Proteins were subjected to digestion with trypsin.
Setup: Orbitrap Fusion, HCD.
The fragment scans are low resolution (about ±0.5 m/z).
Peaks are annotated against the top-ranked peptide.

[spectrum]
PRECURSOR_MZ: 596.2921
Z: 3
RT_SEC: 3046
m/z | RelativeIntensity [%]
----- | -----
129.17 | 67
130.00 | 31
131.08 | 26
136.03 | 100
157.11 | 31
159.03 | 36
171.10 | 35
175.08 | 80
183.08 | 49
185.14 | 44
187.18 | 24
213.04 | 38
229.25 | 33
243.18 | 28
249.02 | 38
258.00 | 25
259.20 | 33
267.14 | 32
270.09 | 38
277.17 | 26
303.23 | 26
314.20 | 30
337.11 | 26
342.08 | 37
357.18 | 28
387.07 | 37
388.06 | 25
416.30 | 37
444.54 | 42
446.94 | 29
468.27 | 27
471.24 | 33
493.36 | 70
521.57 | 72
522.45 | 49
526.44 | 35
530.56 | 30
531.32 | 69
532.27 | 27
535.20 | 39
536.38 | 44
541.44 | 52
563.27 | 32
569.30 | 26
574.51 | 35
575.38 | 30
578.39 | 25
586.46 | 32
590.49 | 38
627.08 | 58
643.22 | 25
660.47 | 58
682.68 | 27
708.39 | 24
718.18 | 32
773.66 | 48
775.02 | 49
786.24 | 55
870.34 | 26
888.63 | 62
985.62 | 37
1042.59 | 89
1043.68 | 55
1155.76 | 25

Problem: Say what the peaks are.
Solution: 157.11 [y1-H2O], 175.08 [y1], 249.02 [a2], 277.17 [b2], 303.23 [y2], 416.30 [y3], 493.36 [y8(2+)], 531.32 [y4], 532.27 [y4 iso1], 535.20 [b4], 569.30 [y10-H2O(2+)], 578.39 [y10(2+)], 590.49 [parent-H2O(3+)], 627.08 [y11(2+)], 660.47 [y5], 682.68 [y12-H2O(2+)], 773.66 [y6], 888.63 [y7], 985.62 [y8], 1042.59 [y9], 1043.68 [y9 iso1], 1155.76 [y10]

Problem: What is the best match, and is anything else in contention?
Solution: M[+15.9949]EEEPLGPDLEDLKR
How sure: 99%

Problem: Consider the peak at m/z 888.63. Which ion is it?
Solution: m/z 888.63 corresponds to y7, i.e. the last 7 residues (DLEDLKR), charge 1+.

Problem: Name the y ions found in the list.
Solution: y1, y2, y3, y4, y5, y6, y7, y8, y9, y10 and y11.

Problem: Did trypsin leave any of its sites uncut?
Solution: Yes: after K14 (1 in all).